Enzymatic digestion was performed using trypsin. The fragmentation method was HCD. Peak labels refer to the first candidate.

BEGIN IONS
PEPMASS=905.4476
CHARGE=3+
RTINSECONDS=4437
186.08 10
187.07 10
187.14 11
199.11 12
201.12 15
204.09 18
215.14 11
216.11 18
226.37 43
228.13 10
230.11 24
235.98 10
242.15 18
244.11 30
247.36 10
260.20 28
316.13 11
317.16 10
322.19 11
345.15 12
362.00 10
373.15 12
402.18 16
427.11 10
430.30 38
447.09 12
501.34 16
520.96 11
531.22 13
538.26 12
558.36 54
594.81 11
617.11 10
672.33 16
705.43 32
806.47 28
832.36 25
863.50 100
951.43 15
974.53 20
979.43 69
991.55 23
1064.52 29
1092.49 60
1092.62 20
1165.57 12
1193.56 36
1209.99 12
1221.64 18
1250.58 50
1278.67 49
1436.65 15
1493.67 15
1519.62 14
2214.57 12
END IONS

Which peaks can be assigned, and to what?
y2 +LK	260.20
y3^2 +L	187.14
y4 +G	430.30
y5 +A	501.34
y6 +G	558.36
y7 +F	705.43
y8 +T	806.47
y9 +G	863.50
y10 +Q	991.55
y12 +ET	1221.64
y13 +G	1278.67
b6	672.33
b7 +C[+57.0215]	832.36
b8 +F	979.43
b10 +IT	1193.56
b11 +G	1250.58
b12 +W	1436.65
b13 +G	1493.67
y10-NH3	974.53
a8	951.43
a10	1165.57
int AD	187.07
int IT	215.14
int GW-CO	216.11
int TQ	230.11
int AGL	242.15
int GW	244.11
int TGW	345.15
int WGE	373.15
int TGWG	402.18

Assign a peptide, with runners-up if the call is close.
* VADRTEC[+57.0215]FITGWGETQGTFGAGLLK | 99%

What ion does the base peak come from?
Ion y9 is the peak at m/z 863.50: the last 9 residues (GTFGAGLLK), charge 1+.

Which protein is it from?
Plasminogen (PLG, P00747), residues 693 to 717.